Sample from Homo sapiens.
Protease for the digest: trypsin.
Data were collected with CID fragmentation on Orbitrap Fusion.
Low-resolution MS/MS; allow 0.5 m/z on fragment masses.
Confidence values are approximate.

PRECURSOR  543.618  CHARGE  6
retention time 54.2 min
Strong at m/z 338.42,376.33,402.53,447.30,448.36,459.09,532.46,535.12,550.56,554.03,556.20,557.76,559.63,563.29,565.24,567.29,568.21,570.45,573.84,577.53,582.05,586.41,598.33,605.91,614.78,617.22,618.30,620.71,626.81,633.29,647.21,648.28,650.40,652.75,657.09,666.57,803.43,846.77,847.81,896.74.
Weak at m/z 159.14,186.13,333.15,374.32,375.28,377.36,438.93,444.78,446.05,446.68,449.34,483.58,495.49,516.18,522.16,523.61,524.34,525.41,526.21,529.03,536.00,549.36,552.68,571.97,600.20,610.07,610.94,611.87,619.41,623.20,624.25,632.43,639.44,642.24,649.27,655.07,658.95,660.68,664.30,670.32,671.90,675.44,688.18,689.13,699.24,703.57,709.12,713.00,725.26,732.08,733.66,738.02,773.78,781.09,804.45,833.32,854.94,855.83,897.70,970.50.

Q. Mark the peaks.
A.
immonium W: 159.14
y1: 376.33
y1 iso1: 377.36
y2: 447.30
y2 iso1: 448.36
y9++: 567.29
b4: 618.30
b4 iso1: 619.41
y3: 633.29
b5: 675.44
b6: 803.43
b6 iso1: 804.45
b14++: 896.74

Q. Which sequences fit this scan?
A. [TMT6plex]-SGPFGQIFRPDNFVFGQSGAGNNWAK[TMT6plex] (prob. 0.99)

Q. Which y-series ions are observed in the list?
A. y1, y2, y3 and y9.

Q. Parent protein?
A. Tubulin beta-4A chain (TUBB4A, P04350), residues 78 to 103 (other genes whose proteins hold it: 4).

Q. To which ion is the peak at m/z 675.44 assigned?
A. m/z 675.44 = b5; the first 5 residues (SGPFG), charge 1+.

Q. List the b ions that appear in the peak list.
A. b4, b5, b6 and b14.